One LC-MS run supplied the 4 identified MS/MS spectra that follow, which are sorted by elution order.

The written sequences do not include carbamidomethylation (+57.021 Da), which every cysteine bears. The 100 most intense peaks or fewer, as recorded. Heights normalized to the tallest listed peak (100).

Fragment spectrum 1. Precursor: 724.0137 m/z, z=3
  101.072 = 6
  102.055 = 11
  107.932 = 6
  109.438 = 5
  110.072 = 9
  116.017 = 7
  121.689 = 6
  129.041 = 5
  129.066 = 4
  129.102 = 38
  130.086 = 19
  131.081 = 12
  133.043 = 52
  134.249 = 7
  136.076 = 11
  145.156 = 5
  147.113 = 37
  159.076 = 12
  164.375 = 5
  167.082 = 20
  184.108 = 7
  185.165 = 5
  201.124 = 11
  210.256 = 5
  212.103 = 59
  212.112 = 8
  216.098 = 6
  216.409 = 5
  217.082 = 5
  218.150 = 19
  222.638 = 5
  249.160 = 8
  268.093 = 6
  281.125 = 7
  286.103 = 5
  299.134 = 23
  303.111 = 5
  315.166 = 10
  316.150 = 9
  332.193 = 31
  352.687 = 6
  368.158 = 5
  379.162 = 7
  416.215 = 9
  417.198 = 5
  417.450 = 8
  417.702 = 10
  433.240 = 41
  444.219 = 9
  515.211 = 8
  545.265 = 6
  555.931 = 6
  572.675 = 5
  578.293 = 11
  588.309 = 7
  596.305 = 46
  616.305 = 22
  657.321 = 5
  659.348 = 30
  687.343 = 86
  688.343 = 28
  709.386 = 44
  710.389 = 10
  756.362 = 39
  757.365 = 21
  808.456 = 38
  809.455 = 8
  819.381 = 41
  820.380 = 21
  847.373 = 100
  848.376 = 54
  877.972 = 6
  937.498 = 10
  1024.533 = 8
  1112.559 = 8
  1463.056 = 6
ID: SAERTAACPNSSEVLYTNAK isolated at M+1 (prob. 0.99)
Protein's organism: Mus musculus | Observed mass: 2169.019 Da (M+1 peak) | Residues the ladder does not order: S1-A2, E3-R4, P9-S11
Peak annotations:
* 847.373 = b8
* 687.343 = b7
* 212.103 = PN internal
* 848.376 = b8 isotope
* 133.043 = immonium C(cam)
* 596.305 = y5
* 709.386 = y6
* 433.240 = y4
* 819.381 = a8
* 808.456 = y7
* 129.102 = y1-H2O
* 147.113 = y1
* 332.193 = y3
* 659.348 = a7
* 688.343 = b7 isotope
* 299.134 = PNS internal
* 616.305 = b6
* 820.380 = a8 isotope
* 130.086 = y1-NH3
* 218.150 = y2
* 159.076 = b2
* 131.081 = a2
* 578.293 = y5-H2O
* 102.055 = immonium E
* 136.076 = immonium Y
* 201.124 = y2-NH3
* 710.389 = y6 isotope
* 937.498 = y8
* 315.166 = y3-NH3
* 444.219 = b4
* 416.215 = y4-NH3
* 316.150 = SEV internal
* 809.455 = y7 isotope
* 515.211 = PNSSE internal
* 1024.533 = y9
* 184.108 = PN-CO internal
* 379.162 = YTN internal
* 588.309 = a6
* 281.125 = PNS-H2O internal
* 545.265 = b5
* 216.098 = TN internal
* 217.082 = SE internal
* 303.111 = AAC internal

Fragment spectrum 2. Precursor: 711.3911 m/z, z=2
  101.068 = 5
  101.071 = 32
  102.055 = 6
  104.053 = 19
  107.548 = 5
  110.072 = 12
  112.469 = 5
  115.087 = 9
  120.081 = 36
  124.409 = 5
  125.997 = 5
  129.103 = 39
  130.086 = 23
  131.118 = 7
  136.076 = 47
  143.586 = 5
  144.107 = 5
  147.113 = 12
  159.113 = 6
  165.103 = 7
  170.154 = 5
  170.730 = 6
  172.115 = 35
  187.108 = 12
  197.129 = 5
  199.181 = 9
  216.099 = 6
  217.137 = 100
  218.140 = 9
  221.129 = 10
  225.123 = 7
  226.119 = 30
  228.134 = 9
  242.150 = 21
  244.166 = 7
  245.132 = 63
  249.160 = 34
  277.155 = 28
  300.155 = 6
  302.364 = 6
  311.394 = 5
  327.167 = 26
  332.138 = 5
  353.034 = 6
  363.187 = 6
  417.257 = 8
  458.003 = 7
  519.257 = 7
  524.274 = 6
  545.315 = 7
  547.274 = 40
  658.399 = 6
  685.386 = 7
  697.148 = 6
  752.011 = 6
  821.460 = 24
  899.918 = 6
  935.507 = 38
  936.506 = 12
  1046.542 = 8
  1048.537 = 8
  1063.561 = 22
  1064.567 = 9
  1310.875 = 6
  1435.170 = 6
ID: MLLQNYLQNRK isolated at M+1 (prob. 0.99)
Protein's organism: Mus musculus | Observed mass: 1420.768 Da (M+1 peak) | Residues the ladder does not order: M1-L2, N9-R10
Peak annotations:
* 217.137 = a2
* 245.132 = b2
* 136.076 = immonium Y
* 129.103 = y1-H2O
* 935.507 = y7
* 101.071 = immonium Q
* 821.460 = y6
* 130.086 = y1-NH3
* 1063.561 = y8
* 104.053 = immonium M
* 147.113 = y1
* 936.506 = y7 isotope
* 1064.567 = y8 isotope
* 218.140 = a2 isotope
* 1046.542 = y8-NH3
* 417.257 = y3
* 545.315 = y4
* 519.257 = LQNY internal
* 658.399 = y5

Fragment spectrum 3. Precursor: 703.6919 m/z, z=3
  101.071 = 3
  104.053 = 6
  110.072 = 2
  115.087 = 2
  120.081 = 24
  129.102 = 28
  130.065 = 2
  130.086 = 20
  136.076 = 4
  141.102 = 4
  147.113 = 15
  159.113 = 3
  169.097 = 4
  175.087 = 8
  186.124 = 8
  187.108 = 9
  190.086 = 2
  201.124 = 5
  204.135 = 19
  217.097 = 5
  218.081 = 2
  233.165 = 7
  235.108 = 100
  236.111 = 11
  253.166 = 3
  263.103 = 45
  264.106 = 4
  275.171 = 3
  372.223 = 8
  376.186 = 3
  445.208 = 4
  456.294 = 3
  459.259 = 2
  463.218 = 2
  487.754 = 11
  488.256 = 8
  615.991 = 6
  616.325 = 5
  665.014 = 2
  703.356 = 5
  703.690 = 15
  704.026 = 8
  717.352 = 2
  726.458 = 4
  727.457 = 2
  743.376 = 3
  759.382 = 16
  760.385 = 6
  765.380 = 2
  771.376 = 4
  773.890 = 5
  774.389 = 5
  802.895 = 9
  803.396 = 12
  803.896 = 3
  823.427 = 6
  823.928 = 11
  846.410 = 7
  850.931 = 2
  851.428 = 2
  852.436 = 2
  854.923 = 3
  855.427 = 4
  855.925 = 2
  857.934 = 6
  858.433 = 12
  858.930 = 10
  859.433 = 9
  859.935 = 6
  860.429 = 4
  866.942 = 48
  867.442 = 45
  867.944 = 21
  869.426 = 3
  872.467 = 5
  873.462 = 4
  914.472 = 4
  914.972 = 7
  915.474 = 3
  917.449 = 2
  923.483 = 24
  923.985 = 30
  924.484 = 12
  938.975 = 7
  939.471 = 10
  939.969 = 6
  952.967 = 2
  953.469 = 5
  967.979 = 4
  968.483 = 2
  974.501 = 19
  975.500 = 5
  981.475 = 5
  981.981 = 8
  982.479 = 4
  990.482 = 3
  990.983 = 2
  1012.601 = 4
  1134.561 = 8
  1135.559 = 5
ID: DFISVLRGMDGTSRNSPAGK isolated at M+1 (prob. 0.99)
Protein's organism: Mus musculus | Observed mass: 2108.054 Da (M+1 peak) | Residues the ladder does not order: R7-D10, G11-N15
Peak annotations:
* 235.108 = a2
* 866.942 = y17 2+
* 263.103 = b2
* 867.442 = y17 2+ isotope
* 923.985 = y18 2+ isotope
* 129.102 = y1-H2O
* 923.483 = y18 2+
* 120.081 = immonium F
* 867.944 = y17 2+ 2nd isotope
* 130.086 = y1-NH3
* 204.135 = y2
* 974.501 = y10
* 759.382 = b14-H2O 2+
* 703.690 = prec 3+ isotope
* 147.113 = y1
* 924.484 = y18 2+ 2nd isotope
* 858.433 = y17-NH3 2+
* 823.928 = y16 2+ isotope
* 236.111 = a2 isotope
* 487.754 = y10 2+
* 858.930 = y17-NH3 2+ isotope
* 859.433 = y17-NH3 2+ 2nd isotope
* 187.108 = y2-NH3
* 186.124 = y2-H2O
* 1134.561 = b10
* 488.256 = y10 2+ isotope
* 704.026 = prec 3+ 2nd isotope
* 372.223 = y4
* 981.981 = b19 2+ isotope
* 914.972 = y18-NH3 2+
* 615.991 = y18 3+
* 857.934 = y17-H2O 2+
* 104.053 = immonium M
* 823.427 = y16 2+
* 859.935 = y17-NH3 2+ 3rd isotope
* 773.890 = y15 2+
* 703.356 = prec 3+
* 201.124 = IS internal
* 953.469 = b18 2+ isotope
* 975.500 = y10 isotope
* 774.389 = y15 2+ isotope
* 1135.559 = b10 isotope
* 981.475 = b19 2+
* 616.325 = y18 3+ isotope
* 914.472 = y18-H2O 2+
* 264.106 = b2 isotope
* 982.479 = b19 2+ 2nd isotope
* 169.097 = PA internal
* 445.208 = b4-H2O
* 141.102 = PA-CO internal
* 376.186 = b3
* 456.294 = SVLR internal
* 275.171 = y3
* 915.474 = y18-NH3 2+ isotope
* 717.352 = y14 2+
* 463.218 = b4
* 765.380 = y15-NH3 2+
* 665.014 = y19 3+
* 917.449 = b17 2+
* 952.967 = b18 2+
* 459.259 = y5

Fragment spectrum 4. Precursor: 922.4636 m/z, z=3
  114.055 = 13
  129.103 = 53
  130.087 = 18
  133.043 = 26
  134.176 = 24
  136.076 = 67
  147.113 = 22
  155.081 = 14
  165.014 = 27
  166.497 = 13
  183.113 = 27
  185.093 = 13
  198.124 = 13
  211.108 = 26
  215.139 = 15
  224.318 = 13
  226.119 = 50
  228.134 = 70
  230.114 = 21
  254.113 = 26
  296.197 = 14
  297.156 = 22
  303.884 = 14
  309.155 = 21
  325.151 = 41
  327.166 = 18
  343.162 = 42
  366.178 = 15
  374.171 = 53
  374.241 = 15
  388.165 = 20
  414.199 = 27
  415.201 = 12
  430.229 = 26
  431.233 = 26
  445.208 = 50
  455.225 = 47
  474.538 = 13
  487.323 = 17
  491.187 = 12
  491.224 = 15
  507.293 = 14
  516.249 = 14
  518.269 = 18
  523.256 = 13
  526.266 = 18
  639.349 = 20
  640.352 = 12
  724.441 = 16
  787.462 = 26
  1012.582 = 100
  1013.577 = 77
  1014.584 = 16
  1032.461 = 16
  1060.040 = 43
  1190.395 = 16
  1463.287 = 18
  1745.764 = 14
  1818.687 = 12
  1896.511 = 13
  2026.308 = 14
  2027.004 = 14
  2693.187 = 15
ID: LNCSPDSFRCTLTSIPQTQALLNK isolated at M+1 (prob. 0.90)
Protein's organism: Mus musculus | Observed mass: 2764.369 Da (M+1 peak) | Residues the ladder does not order: L1-N2, S4-I15, P16-Q17, T18-A20, L22-N23
Peak annotations:
* 1012.582 = y9
* 1013.577 = y9 isotope
* 228.134 = b2
* 129.103 = y1-H2O
* 455.225 = PQTQ internal
* 133.043 = immonium C(cam)
* 787.462 = y7
* 211.108 = b2-NH3
* 147.113 = y1
* 309.155 = PQT-H2O internal
* 639.349 = PQTQAL internal
* 388.165 = b3
* 130.087 = y1-NH3
* 327.166 = PQT internal
* 526.266 = PQTQA internal
* 487.323 = y4
* 1014.584 = y9 2nd isotope
* 374.241 = y3
* 640.352 = PQTQAL internal isotope

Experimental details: The specimen is from Mus musculus. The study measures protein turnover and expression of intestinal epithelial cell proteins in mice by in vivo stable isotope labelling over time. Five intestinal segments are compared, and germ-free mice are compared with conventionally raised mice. Recorded for this sample: fraction: SAX fraction pH 11. Protease: trypsin. Dissociation method: HCD.